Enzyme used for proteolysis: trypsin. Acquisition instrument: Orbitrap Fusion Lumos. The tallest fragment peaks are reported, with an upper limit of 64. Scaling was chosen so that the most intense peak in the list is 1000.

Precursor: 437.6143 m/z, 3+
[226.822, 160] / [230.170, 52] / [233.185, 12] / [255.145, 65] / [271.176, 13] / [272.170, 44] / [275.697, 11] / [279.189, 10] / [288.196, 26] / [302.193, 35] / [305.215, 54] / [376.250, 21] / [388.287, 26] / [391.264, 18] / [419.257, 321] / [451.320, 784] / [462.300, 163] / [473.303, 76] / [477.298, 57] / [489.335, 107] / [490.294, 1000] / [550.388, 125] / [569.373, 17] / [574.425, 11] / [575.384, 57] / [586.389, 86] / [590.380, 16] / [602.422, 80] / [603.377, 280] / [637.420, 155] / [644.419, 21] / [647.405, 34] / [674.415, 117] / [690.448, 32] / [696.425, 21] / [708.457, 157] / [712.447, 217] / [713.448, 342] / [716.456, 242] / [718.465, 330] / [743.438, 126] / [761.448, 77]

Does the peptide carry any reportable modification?
Yes. Present: a TMTpro tag on the N-terminus and a TMTpro tag on K7.

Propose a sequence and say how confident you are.
[TMTpro]-NAIASVK[TMTpro]
Estimated probability: 99%

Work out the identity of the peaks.
b2	490.29
y1	451.32
b1	419.26
b3	603.38
a2	462.30
y4	708.46
y3	637.42
b5-H2O	743.44
y2	550.39
b4	674.42
b5	761.45
a3	575.38
tag ion	305.22
y4-H2O	690.45
a1	391.26
y2^2	275.70

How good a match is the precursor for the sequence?
m/z calculated: 437.6144. Resulting error: -0.3 ppm.

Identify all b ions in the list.
b1, b2, b3, b4 and b5.

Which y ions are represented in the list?
y1, y2, y3 and y4.